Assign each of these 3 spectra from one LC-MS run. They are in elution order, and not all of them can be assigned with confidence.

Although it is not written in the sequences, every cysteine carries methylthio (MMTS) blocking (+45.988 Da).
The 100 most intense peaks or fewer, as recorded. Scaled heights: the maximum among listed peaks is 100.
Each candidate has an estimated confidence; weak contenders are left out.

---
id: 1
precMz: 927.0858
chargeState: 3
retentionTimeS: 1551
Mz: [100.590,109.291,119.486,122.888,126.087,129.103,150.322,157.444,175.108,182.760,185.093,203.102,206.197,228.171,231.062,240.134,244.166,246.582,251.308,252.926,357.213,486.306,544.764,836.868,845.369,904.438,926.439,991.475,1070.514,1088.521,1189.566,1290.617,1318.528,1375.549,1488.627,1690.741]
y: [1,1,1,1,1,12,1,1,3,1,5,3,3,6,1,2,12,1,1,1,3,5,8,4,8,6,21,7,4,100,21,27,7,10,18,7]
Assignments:
- y1-H2O+, 129.103
- int. TT-CO, 175.108
- int. PS, 185.093
- int. TT, 203.102
- b2+, 228.171
- int. DD, 231.062
- y2+, 244.166
- b3+, 357.213
- y4+, 486.306
- y10++, 544.764
- b15-H2O++, 836.868
- y8+, 904.438
- y9+, 991.475
- y10-H2O+, 1070.514
- y10+, 1088.521
- y11+, 1189.566
- y12+, 1290.617
- b11+, 1318.528
- b12+, 1375.549
- b13+, 1488.627
- b15+, 1690.741
Match: VKEKEDEDDDDGITTPSSTDDNKPK as its M+1 isotope [0.90]
Order not fixed by the main ion series: V1-K2, K4-D11, S18-D21, N22-K23, P24-K25

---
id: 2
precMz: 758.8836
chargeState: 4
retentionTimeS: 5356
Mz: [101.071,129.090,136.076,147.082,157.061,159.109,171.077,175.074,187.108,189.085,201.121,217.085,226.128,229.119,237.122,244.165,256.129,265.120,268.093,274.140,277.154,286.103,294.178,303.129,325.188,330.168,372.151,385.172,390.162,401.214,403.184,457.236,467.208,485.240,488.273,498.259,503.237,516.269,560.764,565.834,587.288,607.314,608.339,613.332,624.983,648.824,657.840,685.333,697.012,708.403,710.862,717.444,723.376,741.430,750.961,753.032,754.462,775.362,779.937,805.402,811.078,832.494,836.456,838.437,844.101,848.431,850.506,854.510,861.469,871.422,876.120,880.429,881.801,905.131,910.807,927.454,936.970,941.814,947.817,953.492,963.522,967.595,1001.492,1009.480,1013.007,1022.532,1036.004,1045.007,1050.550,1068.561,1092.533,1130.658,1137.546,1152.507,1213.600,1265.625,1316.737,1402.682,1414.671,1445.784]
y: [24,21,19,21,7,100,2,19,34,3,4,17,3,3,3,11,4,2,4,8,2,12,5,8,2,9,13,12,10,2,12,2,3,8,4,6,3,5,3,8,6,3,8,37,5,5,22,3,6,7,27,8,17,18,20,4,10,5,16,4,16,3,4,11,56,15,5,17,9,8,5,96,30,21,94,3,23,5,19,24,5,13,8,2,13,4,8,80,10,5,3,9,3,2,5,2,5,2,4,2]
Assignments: no ion series assigned
Match: not identified

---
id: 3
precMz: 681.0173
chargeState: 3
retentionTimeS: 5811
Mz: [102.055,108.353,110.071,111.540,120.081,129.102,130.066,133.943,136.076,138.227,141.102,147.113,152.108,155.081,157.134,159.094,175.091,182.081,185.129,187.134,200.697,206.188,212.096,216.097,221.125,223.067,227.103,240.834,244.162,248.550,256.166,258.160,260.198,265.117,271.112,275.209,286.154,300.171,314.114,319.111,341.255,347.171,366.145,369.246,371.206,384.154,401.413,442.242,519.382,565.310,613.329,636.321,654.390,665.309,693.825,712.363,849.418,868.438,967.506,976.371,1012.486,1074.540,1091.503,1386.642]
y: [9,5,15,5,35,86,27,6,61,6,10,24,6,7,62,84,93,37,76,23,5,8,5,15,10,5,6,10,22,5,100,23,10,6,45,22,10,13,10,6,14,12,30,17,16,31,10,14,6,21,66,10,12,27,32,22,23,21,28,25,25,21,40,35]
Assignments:
- imm(H), 110.071
- imm(F), 120.081
- imm(Y), 136.076
- int. GP, 155.081
- a2+, 157.134
- imm(W), 159.094
- b2+, 185.129
- b3+, 256.166
- y2-H2O+, 258.160
- int. WV, 286.154
- int. IW, 300.171
- a4+, 341.255
- b4+, 369.246
- int. AIW, 371.206
- int. GYY, 384.154
- b6+, 654.390
- y11++, 665.309
- y12++, 693.825
- y6+, 712.363
- y7+, 849.418
- y8+, 1012.486
- y12+, 1386.642
Match: ALAIWVGPGYYHFTTSTR as its M+1 isotope [0.90]
Order not fixed by the main ion series: A1-L2, W5-V6, P8-Y10, F13-R18

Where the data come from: Proteolysis: trypsin. Data acquired on LTQ Orbitrap Elite.